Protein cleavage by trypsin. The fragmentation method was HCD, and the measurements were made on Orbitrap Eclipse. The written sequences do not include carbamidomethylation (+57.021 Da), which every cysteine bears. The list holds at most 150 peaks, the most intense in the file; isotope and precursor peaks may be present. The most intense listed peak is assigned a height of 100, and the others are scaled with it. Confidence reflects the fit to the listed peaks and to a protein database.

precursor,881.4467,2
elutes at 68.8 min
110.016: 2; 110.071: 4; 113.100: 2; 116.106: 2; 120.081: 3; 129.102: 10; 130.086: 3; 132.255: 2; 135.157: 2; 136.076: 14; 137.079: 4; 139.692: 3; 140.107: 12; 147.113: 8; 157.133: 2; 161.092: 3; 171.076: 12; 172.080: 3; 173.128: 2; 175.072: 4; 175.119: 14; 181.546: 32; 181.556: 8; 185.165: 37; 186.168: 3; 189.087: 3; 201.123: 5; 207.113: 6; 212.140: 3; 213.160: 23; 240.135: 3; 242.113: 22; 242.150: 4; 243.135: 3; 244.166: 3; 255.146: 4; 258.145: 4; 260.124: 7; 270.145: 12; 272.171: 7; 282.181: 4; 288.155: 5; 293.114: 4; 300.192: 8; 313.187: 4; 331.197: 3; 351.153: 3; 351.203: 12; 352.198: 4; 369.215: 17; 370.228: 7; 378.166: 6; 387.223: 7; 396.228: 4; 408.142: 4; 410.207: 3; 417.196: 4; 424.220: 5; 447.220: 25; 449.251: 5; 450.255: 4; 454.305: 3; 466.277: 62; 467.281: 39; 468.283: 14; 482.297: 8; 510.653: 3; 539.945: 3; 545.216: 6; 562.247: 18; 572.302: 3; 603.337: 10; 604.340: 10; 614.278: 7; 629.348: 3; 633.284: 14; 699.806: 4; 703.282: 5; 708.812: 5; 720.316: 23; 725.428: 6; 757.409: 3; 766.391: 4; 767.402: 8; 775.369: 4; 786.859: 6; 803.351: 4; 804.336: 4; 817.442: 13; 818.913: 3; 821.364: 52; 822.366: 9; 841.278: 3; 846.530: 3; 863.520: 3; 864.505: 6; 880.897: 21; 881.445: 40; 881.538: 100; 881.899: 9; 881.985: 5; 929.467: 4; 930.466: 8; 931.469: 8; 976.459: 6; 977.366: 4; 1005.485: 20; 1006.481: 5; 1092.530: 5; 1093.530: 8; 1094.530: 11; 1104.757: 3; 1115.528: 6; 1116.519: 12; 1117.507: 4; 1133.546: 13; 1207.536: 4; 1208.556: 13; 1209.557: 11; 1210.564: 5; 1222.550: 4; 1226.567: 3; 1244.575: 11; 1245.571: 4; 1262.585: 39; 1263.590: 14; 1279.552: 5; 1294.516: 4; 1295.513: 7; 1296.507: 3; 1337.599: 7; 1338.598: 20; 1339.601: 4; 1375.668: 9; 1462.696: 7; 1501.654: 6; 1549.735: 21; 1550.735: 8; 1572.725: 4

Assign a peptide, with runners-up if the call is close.
VISSIEQK[Propionyl]TSADGNEK
Confidence in the match: 90%

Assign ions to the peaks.
129.102 y1-H2O
130.086 y1-NH3
147.113 y1
161.092 int. TS-CO
171.076 int. TS-H2O
172.080 int. TS-H2O isotope
173.128 int. IS-CO
175.072 int. SS
185.165 a2
186.168 a2 isotope
189.087 int. TS
201.123 int. IS
213.160 b2
242.113 int. TSA-H2O
243.135 int. IE
258.145 y2-H2O
260.124 int. TSA
270.145 int. ISS-H2O
282.181 b3-H2O
288.155 int. ISS
300.192 b3
313.187 int. QK[Propionyl]
369.215 b4-H2O
387.223 b4
417.196 int. SSIE
447.220 y4
482.297 b5-H2O
545.216 y5-NH3
562.247 y5
629.348 b6
633.284 y6
720.316 y7
757.409 b7
775.369 y14^2
803.351 y8-H2O
804.336 y8-NH3
821.364 y8
822.366 y8 isotope
881.445 precursor^2
1005.485 y9
1006.481 y9 isotope
1115.528 y10-H2O
1116.519 y10-NH3
1133.546 y10
1244.575 y11-H2O
1245.571 y11-H2O isotope
1262.585 y11
1263.590 y11 isotope
1375.668 y12
1462.696 y13
1549.735 y14
1550.735 y14 isotope

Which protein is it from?
14-3-3 protein gamma (YWHAG, P61981, Homo sapiens), residues 62 to 77.

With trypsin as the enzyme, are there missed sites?
Zero missed sites.

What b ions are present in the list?
b2, b3, b4, b6 and b7.

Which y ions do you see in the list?
y1, y4, y5, y6, y7, y8, y9, y10, y11, y12, y13 and y14.